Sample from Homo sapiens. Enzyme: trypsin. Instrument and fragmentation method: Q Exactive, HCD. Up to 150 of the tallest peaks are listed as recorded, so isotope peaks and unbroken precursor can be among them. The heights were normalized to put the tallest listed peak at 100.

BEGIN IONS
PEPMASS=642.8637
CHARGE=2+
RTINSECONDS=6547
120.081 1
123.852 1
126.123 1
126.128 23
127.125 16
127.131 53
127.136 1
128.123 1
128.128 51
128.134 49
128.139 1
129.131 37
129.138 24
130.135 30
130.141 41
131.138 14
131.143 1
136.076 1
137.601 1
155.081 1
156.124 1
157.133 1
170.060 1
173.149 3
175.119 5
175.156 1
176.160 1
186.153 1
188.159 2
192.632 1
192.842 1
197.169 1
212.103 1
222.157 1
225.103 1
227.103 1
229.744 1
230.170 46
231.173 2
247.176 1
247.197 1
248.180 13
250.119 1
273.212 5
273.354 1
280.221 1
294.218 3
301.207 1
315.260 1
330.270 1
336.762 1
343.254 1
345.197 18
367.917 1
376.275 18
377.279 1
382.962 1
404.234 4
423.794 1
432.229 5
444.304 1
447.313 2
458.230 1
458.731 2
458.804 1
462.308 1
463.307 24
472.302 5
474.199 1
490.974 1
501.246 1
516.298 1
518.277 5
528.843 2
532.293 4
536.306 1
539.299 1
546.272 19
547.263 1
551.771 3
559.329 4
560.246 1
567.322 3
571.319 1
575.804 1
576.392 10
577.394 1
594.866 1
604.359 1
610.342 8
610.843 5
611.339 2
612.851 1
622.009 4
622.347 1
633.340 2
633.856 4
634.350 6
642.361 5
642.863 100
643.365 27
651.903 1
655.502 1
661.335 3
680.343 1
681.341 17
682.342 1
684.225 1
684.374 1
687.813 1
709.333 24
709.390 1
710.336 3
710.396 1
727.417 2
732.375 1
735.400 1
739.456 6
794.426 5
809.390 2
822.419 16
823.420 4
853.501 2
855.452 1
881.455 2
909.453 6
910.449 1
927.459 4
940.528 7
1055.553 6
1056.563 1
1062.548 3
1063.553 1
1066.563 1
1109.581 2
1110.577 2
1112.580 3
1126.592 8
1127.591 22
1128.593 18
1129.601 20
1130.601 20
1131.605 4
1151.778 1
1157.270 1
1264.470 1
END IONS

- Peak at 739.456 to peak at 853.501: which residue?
  Peak-to-peak difference 114.045; matches asparagine (N), residue mass 114.043.

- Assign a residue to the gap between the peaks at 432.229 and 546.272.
  Peak-to-peak difference 114.043; matches asparagine (N), residue mass 114.043.

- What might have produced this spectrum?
  (tmt)-DSNYISK(tmt) (confidence 99%)

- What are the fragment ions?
  376.275,y1
463.307,y2
576.392,y3
739.456,y4
853.501,y5
940.528,y6
345.197,b1
432.229,b2
546.272,b3
709.333,b4
822.419,b5
909.453,b6
404.234,a2
518.277,a3
681.341,a4
794.426,a5
881.455,a6
633.856,parent-H2O^2+
634.350,parent-NH3^2+
642.863,parent^2+
136.076,immonium Y
230.170,cleaved tag
126.123,reporter ion
126.128,reporter ion
127.125,reporter ion
127.131,reporter ion
127.136,reporter ion
128.123,reporter ion
128.128,reporter ion
128.134,reporter ion
128.139,reporter ion
129.131,reporter ion
129.138,reporter ion
130.135,reporter ion
130.141,reporter ion
131.138,reporter ion
131.143,reporter ion
231.173,cleaved tag isotope
377.279,y1 isotope
577.394,y3 isotope
643.365,parent^2+ isotope
682.342,a4 isotope
710.336,b4 isotope
823.420,b5 isotope
910.449,b6 isotope

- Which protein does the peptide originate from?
  Platelet-derived growth factor receptor beta (PDGFRB, P09619), residues 854 to 860.

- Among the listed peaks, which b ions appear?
  b1, b2, b3, b4, b5 and b6.

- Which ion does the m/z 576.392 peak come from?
  m/z 576.392 is y3: the last 3 residues (ISK), charge 1+.

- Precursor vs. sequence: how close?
  Computed m/z 642.8636, giving +0.1 ppm error.